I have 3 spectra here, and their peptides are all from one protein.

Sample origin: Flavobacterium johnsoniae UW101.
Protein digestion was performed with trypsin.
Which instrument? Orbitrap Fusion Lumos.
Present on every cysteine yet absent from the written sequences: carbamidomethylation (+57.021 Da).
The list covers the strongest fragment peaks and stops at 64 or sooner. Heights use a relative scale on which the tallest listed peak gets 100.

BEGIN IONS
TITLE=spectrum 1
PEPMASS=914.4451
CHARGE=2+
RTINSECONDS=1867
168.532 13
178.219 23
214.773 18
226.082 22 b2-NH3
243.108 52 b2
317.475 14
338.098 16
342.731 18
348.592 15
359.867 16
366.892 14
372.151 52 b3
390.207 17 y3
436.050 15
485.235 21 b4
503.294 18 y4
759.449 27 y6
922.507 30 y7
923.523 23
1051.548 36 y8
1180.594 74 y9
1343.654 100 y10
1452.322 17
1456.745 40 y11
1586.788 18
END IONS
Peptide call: NQELYEEYQKINTR
Confidence: 99%

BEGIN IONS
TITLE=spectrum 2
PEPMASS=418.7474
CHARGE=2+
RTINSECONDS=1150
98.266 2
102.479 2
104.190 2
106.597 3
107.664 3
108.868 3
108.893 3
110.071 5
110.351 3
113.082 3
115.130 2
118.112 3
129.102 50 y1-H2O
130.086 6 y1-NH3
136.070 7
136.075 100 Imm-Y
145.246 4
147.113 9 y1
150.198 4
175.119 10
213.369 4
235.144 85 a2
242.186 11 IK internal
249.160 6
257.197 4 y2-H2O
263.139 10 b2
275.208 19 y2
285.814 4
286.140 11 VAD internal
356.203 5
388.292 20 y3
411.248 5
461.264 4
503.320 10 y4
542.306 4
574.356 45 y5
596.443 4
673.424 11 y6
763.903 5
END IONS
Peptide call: YVADIKK
Confidence: 99%

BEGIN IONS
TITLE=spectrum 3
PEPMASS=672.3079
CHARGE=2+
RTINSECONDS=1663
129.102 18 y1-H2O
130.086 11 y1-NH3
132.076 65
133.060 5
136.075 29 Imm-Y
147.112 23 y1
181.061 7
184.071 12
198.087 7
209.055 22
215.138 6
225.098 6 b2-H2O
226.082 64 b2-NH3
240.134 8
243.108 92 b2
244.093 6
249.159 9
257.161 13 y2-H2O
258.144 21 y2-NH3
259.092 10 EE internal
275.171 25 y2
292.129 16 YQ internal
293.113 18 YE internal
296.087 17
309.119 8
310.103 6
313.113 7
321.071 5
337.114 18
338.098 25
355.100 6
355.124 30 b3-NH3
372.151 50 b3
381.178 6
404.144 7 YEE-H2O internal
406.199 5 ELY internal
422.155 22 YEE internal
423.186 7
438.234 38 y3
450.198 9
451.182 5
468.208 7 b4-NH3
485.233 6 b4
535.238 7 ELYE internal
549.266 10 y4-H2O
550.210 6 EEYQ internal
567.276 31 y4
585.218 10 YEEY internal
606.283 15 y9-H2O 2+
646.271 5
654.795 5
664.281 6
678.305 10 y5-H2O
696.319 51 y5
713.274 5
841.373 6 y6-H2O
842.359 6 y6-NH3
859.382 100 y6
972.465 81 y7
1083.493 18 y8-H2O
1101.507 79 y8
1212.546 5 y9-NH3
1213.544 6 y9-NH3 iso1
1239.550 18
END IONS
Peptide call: NQELYEEYQK
Confidence: 99%

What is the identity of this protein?
Hypothetical lipoprotein (Fjoh_0264, A5FNC0).

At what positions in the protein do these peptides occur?
NQELYEEYQK (121-130), NQELYEEYQKINTR (121-134), YVADIKK (228-234).

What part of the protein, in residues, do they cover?
Covered: 21 of 254 residues = 8%.